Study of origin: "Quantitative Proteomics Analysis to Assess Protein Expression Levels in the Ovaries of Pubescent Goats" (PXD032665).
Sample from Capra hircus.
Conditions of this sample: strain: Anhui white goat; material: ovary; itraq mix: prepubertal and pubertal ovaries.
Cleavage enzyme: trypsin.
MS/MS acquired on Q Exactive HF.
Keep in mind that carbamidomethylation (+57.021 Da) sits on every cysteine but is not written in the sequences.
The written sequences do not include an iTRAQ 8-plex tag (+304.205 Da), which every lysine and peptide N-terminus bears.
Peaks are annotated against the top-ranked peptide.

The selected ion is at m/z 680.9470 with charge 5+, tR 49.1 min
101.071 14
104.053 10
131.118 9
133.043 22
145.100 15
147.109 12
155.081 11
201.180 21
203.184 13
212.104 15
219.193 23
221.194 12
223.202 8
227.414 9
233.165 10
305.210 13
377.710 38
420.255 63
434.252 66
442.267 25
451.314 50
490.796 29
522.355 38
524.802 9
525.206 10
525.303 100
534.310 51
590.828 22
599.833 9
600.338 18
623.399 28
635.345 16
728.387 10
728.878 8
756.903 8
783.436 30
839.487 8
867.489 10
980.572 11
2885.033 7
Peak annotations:
b2-H2O	525.30
b6++	434.25
b8++	534.31
y1	451.31
b5++	377.71
y2	522.36
y4	783.44
b7++	490.80
y3	623.40
b1	442.27
imm. C(cam)	133.04
b9-H2O++	590.83
b3	600.34
b10++	635.35
int. PN	212.10
imm. Q	101.07
tag ion	305.21
int. GP	155.08
b7	980.57
imm. M	104.05
b6	867.49
b12++	728.39
b9++	599.83
b13++	756.90
Best candidate: HTGPGILSMAN(deam)AGPNTNGSQFFICTAK
Probability correct: 75%
Other candidates: HTGPGILSMANAGPNTN(deam)GSQFFICTAK (15%)